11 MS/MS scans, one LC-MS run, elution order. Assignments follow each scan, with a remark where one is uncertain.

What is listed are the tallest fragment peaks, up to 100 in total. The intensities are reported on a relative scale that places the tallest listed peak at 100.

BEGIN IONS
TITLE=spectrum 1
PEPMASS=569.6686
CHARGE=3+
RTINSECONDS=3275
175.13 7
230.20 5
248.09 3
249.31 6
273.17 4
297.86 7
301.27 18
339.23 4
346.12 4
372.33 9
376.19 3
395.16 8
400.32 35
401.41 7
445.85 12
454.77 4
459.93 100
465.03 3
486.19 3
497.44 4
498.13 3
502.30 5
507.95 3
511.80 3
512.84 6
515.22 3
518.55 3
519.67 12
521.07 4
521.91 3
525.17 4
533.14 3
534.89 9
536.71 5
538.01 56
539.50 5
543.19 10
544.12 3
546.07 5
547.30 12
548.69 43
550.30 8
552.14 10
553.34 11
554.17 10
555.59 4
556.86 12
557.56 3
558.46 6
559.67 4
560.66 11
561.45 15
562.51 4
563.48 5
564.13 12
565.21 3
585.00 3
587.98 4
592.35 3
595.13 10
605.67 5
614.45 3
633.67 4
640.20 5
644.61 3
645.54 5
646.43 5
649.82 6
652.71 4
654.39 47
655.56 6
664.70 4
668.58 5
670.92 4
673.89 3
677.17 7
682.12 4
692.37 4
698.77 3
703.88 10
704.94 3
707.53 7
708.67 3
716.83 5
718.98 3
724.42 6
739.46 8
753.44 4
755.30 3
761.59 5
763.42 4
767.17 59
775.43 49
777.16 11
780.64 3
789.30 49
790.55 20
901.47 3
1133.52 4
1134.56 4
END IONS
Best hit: (tmt)-AVPPPARPPPPPER [99%]
Elemental formula: C76[13C]4H128N21[15N]O19; Intensity explained: 38%; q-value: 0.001; Taxon: Paratrimastix pyriformis; Measured neutral mass: 1705.984 Da
Fragment assignments: y1+ at 175.13 | a1+ at 273.17 | b1+ at 301.27 | a2+ at 372.33 | b2+ at 400.32 | b2+ isotope at 401.41 | b7++ at 459.93 | b3+ at 497.44 | b9++ at 556.86 | y5+ at 595.13 | y12++ or b11++ at 654.39 | y6+ at 692.37 | y13++ at 703.88 | b13++ at 767.17 | y7+ at 789.30

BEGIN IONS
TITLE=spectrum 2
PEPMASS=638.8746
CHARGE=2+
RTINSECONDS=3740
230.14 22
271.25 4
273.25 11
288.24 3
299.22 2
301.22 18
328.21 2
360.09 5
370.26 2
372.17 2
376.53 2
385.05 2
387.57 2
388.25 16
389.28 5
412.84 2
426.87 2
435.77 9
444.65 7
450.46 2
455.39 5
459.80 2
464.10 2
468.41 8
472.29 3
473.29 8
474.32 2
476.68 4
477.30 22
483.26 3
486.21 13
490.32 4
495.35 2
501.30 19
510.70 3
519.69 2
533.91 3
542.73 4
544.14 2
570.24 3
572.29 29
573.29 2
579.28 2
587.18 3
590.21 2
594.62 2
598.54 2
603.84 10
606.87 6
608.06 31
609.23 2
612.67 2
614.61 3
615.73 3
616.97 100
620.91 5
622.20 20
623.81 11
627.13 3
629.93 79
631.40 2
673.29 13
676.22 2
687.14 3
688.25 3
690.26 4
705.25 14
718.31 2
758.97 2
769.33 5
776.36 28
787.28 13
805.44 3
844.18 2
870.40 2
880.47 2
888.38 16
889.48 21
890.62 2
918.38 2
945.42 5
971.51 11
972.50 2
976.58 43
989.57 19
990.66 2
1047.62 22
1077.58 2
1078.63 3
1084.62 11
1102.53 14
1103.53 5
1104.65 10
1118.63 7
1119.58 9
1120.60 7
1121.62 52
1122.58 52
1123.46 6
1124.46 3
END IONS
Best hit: (tmt)-ASLATNTTLR [99%]
Elemental formula: C51[13C]4H98N15[15N]O18; Intensity explained: 42%; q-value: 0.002; Taxon: Paratrimastix pyriformis; Measured neutral mass: 1275.735 Da
Fragment assignments: a1+ at 273.25 | y2+ at 288.24 | b1+ at 301.22 | a2+ at 360.09 | y3-NH3+ at 372.17 | b2+ at 388.25 | y4-H2O+ at 472.29 | b3-H2O+ at 483.26 | y4+ at 490.32 | b3+ at 501.30 | b4+ at 572.29 | b4+ isotope at 573.29 | parent-H2O++ at 629.93 | b5+ at 673.29 | y6+ at 705.25 | b6-H2O+ at 769.33 | y7+ at 776.36 | b6+ at 787.28 | b7-H2O+ at 870.40 | b7+ at 888.38 | y8+ at 889.48 | y8+ isotope at 890.62 | b8-H2O+ at 971.51 | y9+ at 976.58 | b8+ at 989.57 | b8+ isotope at 990.66 | b9-H2O+ at 1084.62 | b9+ at 1102.53 | b9+ isotope at 1103.53

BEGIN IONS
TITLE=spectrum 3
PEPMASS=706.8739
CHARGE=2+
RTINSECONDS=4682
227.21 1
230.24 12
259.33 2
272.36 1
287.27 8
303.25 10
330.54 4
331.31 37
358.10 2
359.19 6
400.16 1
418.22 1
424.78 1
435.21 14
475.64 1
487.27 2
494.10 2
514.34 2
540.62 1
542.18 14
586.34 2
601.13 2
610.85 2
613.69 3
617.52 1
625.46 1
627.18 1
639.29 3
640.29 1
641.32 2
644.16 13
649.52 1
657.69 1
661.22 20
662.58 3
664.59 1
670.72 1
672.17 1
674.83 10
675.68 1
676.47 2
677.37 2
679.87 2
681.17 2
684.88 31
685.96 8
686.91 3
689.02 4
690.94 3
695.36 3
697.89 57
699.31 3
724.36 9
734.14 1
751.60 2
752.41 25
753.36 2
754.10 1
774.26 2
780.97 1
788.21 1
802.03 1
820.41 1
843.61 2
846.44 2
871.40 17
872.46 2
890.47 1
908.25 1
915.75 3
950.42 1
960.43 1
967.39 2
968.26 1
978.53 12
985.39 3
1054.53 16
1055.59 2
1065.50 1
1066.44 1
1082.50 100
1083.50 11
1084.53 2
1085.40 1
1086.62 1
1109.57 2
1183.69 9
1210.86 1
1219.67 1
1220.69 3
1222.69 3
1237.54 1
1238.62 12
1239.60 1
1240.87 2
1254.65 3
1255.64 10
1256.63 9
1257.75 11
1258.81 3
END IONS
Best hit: (tmt)-TPNPIPQ(deam)MER [98%]
Elemental formula: C58[13C]4H102N15[15N]O19S; Intensity explained: 58%; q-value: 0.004; Taxon: Paratrimastix pyriformis; Measured neutral mass: 1411.733 Da
Fragment assignments: a1+ at 303.25 | y5++ or b1+ at 331.31 | y3+ at 435.21 | a3+ at 514.34 | b3+ or y9++ at 542.18 | b4+ at 639.29 | b4+ isotope at 640.29 | y5-NH3+ at 644.16 | y5+ at 661.22 | parent-H2O++ at 697.89 | b5+ at 752.41 | b5+ isotope at 753.36 | y7+ at 871.40 | y7+ isotope at 872.46 | b7+ at 978.53 | y8+ at 985.39 | y9+ at 1082.50 | y9+ isotope at 1083.50 | b9-H2O+ at 1220.69 | b9+ at 1238.62 | b9+ isotope at 1239.60

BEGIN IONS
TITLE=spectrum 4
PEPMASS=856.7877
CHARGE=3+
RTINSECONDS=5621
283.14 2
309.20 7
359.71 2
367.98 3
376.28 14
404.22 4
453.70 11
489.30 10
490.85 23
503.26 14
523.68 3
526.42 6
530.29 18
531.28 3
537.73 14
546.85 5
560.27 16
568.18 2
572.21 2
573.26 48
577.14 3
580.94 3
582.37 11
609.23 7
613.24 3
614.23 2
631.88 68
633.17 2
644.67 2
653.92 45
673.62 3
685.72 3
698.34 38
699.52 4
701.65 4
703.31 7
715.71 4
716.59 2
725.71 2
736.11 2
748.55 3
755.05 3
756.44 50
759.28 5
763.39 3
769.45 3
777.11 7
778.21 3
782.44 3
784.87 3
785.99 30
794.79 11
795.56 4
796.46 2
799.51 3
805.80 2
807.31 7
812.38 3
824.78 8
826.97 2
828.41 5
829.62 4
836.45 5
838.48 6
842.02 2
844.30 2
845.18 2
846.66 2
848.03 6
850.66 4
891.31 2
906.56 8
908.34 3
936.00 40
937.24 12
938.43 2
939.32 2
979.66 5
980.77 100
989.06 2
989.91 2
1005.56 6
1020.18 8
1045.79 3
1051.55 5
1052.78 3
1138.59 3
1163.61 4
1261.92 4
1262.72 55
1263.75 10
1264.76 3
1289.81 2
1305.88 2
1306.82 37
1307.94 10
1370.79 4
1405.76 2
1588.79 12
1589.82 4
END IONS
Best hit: (tmt)-N(deam)SGSC(cam)AVVSAVPASAPNAPAPGK(tmt) [90%]
Elemental formula: C104[13C]8H184N28[15N]2O36S; Intensity explained: 64%; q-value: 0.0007; Taxon: Paratrimastix pyriformis; Measured neutral mass: 2567.341 Da
Fragment assignments: y1+ at 376.28 | b7++ at 453.70 | b3+ at 489.30 | y8++ at 490.85 | b8++ at 503.26 | y3+ at 530.29 | y3+ isotope at 531.28 | b10++ at 582.37 | b11++ at 631.88 | y12++ at 653.92 | y5+ at 698.34 | y5+ isotope at 699.52 | y6+ at 769.45 | y15++ at 782.44 | b15-H2O++ at 785.99 | b15++ at 794.79 | b6+ at 807.31 | b7+ at 906.56 | b18++ at 936.00 | y8+ at 980.77 | b8+ at 1005.56 | b20++ at 1020.18 | y9+ at 1051.55 | y10+ at 1138.59 | b10+ at 1163.61 | b11+ at 1262.72 | b11+ isotope at 1263.75 | y12+ at 1306.82 | y12+ isotope at 1307.94 | y13+ at 1405.76 | b15+ at 1588.79 | b15+ isotope at 1589.82

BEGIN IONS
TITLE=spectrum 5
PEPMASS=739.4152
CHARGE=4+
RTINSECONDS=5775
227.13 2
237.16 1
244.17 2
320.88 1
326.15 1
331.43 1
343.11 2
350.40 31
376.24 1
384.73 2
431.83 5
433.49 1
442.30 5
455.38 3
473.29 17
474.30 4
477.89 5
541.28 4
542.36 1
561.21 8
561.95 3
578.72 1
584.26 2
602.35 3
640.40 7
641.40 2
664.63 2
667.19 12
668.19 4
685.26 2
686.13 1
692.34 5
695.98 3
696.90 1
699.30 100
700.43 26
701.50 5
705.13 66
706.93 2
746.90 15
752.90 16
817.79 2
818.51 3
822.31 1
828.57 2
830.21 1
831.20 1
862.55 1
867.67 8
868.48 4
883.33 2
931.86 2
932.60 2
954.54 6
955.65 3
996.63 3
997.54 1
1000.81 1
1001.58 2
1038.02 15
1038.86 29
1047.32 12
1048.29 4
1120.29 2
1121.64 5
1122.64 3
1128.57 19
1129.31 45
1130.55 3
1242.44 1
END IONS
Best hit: (tmt)-TPLVQDAPK(tmt)PEVQ(deam)ETYPEPK(tmt) [90%]
Elemental formula: C126[13C]12H219N26[15N]3O41; Intensity explained: 66%; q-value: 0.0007; Taxon: Paratrimastix pyriformis; Measured neutral mass: 2953.632 Da
Fragment assignments: y4++ at 350.40 | y5++ at 431.83 | y2-H2O+ at 455.38 | y2+ at 473.29 | y2+ isotope at 474.30 | b3+ at 541.28 | b3+ isotope at 542.36 | y3-H2O+ at 584.26 | y3+ at 602.35 | b4+ at 640.40 | b4+ isotope at 641.40 | y4+ at 699.30 | y4+ isotope at 700.43 | b9++ at 705.13 | b12++ at 867.67 | b6+ at 883.33 | b7+ at 954.54 | b7+ isotope at 955.65 | b14++ at 996.63 | b15-H2O++ at 1038.02 | b15-NH3++ at 1038.86 | b15++ at 1047.32 | b16++ at 1128.57

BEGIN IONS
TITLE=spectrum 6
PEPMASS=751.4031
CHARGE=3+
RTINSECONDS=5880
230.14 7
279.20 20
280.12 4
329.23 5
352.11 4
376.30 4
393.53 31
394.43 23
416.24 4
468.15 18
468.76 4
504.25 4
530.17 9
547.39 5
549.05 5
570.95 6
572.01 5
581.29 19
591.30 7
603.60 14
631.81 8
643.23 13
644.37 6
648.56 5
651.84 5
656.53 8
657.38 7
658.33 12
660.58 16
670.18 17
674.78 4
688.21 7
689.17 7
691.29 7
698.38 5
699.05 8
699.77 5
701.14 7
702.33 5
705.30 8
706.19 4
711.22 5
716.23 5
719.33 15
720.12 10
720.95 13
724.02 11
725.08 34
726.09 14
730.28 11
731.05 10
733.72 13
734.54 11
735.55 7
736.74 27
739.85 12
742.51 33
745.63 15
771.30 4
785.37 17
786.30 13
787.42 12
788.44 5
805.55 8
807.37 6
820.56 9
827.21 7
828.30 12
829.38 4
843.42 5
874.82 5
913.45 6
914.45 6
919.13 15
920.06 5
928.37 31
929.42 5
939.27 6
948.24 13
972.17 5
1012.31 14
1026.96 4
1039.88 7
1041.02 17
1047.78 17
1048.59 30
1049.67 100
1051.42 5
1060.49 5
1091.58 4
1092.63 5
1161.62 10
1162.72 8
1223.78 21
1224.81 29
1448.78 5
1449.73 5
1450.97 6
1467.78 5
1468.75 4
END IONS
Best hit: (tmt)-GENIVTFTPEGAPPSQK(tmt) with a sodium ion in place of a proton (+21.982 Da) (unlocalised) [90%]
Taxon: Paratrimastix pyriformis; Measured neutral mass: 2251.187 Da
Fragment assignments: y1+ at 376.30 | y5++ at 393.53 | b2+ at 416.24 | y2+ at 504.25 | b3+ at 530.17 | y9++ at 581.29 | y3+ at 591.30 | y10++ at 631.81 | b4+ at 643.23 | b4+ isotope at 644.37 | b10++ at 670.18 | y4+ at 688.21 | b11++ at 699.05 | y11++ at 705.30 | b5+ at 742.51 | parent-H2O+++ at 745.63 | y5+ at 785.37 | y13++ at 805.55 | b6+ at 843.42 | b15++ at 874.82 | y7+ at 913.45 | y15++ at 919.13 | b8+ at 1091.58 | y9+ at 1161.62 | y9+ isotope at 1162.72 | b12+ at 1467.78 | b12+ isotope at 1468.75

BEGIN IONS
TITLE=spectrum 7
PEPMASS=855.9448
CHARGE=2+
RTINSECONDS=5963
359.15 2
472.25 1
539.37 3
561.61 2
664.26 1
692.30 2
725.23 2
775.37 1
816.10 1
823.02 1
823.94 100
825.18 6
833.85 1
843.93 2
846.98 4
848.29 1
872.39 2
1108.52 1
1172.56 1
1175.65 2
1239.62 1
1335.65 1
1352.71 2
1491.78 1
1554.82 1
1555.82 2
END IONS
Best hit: (tmt)-EIGYM(ox)FGQ(deam)YK(tmt) [90%]
Elemental formula: C74[13C]8H121N13[15N]2O22S; Intensity explained: 7%; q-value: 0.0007; Measured neutral mass: 1709.875 Da
Fragment assignments: b1+ at 359.15 | y2+ at 539.37 | parent-H2O++ at 846.98 | b8+ at 1172.56

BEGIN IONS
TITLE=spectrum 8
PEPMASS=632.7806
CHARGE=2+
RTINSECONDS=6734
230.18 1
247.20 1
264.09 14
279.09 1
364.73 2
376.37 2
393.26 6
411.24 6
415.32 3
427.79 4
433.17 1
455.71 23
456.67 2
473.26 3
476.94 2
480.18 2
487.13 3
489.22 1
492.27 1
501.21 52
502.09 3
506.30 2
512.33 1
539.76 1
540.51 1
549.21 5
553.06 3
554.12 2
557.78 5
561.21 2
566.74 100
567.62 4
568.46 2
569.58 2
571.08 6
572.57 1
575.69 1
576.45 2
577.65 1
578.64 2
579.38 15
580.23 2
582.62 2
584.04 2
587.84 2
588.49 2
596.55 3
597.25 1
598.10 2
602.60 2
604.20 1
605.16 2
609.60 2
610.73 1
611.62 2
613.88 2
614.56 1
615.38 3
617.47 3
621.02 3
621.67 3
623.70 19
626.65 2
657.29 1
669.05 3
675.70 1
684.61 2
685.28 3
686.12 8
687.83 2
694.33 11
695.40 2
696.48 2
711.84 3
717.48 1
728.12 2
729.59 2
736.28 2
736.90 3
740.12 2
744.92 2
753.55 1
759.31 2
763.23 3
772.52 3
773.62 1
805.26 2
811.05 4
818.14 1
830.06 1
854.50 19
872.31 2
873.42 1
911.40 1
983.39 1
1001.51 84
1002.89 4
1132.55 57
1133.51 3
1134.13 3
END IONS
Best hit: (tmt)-YSVDC(cam)FMN [99%]
Elemental formula: C52[13C]4H82N11[15N]O17S2; Intensity explained: 41%; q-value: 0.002; Taxon: Paratrimastix pyriformis; Measured neutral mass: 1263.547 Da
Fragment assignments: y2+ at 264.09 | b1+ at 393.26 | y3+ at 411.24 | b3+ at 579.38 | b3+ isotope at 580.23 | parent-H2O++ at 623.70 | y5+ at 686.12 | b4+ at 694.33 | b4+ isotope at 695.40 | b5+ at 854.50 | y7+ at 872.31 | y7+ isotope at 873.42 | b6+ at 1001.51 | b7+ at 1132.55 | b7+ isotope at 1133.51

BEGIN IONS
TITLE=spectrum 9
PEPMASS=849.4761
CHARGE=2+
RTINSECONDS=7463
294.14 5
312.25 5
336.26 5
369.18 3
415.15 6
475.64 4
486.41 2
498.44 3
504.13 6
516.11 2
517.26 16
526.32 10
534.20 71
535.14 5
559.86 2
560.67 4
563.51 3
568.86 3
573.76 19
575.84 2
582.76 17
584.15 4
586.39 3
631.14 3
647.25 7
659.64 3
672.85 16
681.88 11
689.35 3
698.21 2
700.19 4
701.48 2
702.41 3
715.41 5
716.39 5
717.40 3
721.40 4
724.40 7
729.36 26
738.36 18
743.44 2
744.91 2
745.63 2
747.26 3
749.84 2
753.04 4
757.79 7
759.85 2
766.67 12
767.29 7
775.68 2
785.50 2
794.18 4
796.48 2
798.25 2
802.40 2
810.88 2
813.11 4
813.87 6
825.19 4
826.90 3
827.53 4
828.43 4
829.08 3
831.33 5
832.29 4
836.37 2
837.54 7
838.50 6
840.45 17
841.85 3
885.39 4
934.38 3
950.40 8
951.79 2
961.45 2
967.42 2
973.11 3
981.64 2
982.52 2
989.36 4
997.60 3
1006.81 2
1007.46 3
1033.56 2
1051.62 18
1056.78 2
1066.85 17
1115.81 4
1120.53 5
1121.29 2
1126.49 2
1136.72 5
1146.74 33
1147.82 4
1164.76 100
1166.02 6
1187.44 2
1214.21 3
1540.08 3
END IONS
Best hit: (tmt)-LNENIHTIPTIGF [99%]
Elemental formula: C75[13C]4H125N18[15N]O22; Intensity explained: 58%; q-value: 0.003; Measured neutral mass: 1696.938 Da
Fragment assignments: y3+ at 336.26 | y5-NH3+ or b7-H2O++ at 517.26 | b7++ at 526.32 | y5+ at 534.20 | y5+ isotope at 535.14 | b8-H2O++ at 573.76 | b8++ at 582.76 | b3+ at 586.39 | b10-H2O++ at 672.85 | b10++ at 681.88 | b11-H2O++ at 729.36 | b11++ at 738.36 | a5+ at 785.50 | b5-NH3+ at 796.48 | parent-H2O++ at 840.45 | y8+ at 885.39 | b6+ at 950.40 | b7-H2O+ at 1033.56 | b7+ at 1051.62 | b8-H2O+ at 1146.74 | b8-H2O+ isotope at 1147.82 | b8+ at 1164.76

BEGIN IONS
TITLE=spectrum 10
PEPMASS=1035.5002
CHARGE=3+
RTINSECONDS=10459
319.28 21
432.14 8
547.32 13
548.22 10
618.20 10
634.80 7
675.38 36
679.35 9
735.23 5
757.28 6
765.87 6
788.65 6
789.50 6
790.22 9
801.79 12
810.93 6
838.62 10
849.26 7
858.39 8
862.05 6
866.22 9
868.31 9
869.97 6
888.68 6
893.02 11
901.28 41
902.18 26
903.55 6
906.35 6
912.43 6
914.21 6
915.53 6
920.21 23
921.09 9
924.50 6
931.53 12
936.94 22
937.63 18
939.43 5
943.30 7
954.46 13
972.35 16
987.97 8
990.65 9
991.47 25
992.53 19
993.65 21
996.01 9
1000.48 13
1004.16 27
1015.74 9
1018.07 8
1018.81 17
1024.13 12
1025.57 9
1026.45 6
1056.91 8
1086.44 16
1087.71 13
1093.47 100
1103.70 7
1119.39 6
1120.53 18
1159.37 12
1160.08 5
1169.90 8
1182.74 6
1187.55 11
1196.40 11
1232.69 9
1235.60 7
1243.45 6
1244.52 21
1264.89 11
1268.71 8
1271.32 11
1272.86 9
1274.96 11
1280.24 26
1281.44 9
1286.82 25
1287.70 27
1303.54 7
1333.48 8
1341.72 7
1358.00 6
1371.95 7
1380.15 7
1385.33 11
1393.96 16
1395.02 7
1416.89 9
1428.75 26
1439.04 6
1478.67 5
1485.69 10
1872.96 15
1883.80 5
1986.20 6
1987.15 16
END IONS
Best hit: (tmt)-GFAYAEFATVEDAQ(deam)AALQAMNGADISGR [80%]
Measured neutral mass: 3103.479 Da
Fragment assignments: y3+ at 319.28 | y4+ at 432.14 | y5+ at 547.32 | y6+ at 618.20 | y7+ at 675.38 | b14++ at 866.22 | b6+ at 868.31 | b15++ at 901.28 | y9-NH3+ at 903.55 | y9+ at 920.21 | y9+ isotope at 921.09 | b16++ at 936.94 | y10+ at 991.47 | y10+ isotope at 992.53 | b17++ at 993.65 | b7+ at 1015.74 | b8+ at 1086.44 | b19++ at 1093.47 | b9+ at 1187.55 | y12+ at 1232.69 | b22++ at 1244.52 | b10-H2O+ at 1268.71 | b10+ at 1286.82 | y13+ at 1303.54 | b25++ at 1393.96 | b16+ at 1872.96 | b17+ at 1986.20

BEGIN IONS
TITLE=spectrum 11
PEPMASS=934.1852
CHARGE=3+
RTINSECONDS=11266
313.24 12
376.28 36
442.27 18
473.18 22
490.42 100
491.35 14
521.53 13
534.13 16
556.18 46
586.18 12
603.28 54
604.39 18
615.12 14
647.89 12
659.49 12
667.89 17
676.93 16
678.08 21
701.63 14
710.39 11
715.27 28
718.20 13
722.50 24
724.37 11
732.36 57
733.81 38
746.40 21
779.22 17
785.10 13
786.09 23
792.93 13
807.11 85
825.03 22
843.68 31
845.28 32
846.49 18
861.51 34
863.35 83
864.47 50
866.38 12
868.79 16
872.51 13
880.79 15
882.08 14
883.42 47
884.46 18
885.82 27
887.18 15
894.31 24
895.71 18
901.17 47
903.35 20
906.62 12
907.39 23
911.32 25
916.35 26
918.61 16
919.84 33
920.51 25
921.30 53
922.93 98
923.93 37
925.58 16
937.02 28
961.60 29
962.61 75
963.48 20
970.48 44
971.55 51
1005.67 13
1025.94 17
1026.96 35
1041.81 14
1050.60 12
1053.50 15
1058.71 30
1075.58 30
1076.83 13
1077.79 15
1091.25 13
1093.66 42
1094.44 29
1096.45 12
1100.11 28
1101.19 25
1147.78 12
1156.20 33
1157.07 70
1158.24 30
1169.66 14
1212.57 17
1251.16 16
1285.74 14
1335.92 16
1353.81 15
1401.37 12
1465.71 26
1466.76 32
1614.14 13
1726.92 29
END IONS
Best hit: (tmt)-LVNPDDPISDGIFLLTEQ(deam)INK(tmt) [80%] / (tmt)-LVNPDDPISDGIFLLTEQIN(deam)K(tmt) [20%]
These differ only in where the modification sits.
Taxon: Paratrimastix pyriformis; Measured neutral mass: 2799.534 Da
Fragment assignments (best match): y1+ at 376.28 | b2+ at 442.27 | y2+ at 490.42 | y2+ isotope at 491.35 | b3+ at 556.18 | y3+ at 603.28 | y3+ isotope at 604.39 | b11++ at 676.93 | y4+ at 732.36 | b12++ at 733.81 | b13++ at 807.11 | y5+ at 861.51 | b14++ at 863.35 | b6-NH3+ at 866.38 | b6+ at 883.42 | b6+ isotope at 884.46 | y14++ or b15-H2O++ at 911.32 | b15++ at 919.84 | b16-H2O++ at 961.60 | y6+ at 962.61 | y6+ isotope at 963.48 | b16++ at 970.48 | y7+ at 1075.58 | b8+ at 1093.66 | b19++ at 1156.20 | y9+ at 1335.92 | b12+ at 1465.71

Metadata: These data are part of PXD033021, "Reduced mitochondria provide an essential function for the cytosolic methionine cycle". Taxon: Paratrimastix pyriformis. Cleaved with trypsin. Spectra were recorded on Orbitrap Fusion using CID fragmentation. Expect fragment mass errors of up to 0.5 m/z.